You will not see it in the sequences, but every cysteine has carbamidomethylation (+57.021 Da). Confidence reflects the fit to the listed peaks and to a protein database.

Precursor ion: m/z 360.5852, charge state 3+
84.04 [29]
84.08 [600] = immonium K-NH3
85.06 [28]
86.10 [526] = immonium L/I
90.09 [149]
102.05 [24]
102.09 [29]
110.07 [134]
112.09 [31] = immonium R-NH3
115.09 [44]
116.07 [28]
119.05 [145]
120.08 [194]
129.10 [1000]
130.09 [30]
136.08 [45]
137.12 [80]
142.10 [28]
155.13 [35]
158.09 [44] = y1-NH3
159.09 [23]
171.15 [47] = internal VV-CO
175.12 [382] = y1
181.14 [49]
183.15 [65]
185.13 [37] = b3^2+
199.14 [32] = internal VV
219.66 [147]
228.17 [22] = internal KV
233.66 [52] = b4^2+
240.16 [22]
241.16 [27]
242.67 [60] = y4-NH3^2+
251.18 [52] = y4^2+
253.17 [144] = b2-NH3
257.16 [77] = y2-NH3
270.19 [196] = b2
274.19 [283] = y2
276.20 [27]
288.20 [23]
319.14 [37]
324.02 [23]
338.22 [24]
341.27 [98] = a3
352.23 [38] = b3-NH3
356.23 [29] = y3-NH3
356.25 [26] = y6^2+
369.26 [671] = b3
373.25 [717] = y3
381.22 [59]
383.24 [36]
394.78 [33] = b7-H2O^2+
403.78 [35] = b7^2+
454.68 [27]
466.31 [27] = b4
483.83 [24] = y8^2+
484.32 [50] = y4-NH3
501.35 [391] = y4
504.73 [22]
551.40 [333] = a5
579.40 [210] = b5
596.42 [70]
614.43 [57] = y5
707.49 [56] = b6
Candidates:
#1 IRVPLKVVR	99%
Elemental formula: C50H94N16O10

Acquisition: Taxon: Homo sapiens. Conditions of this sample: strain: MDA-MB-231; material: conditioned medium (secretome); method: SILAC, Q Exactive. Digested with trypsin. Ions fragmented via HCD.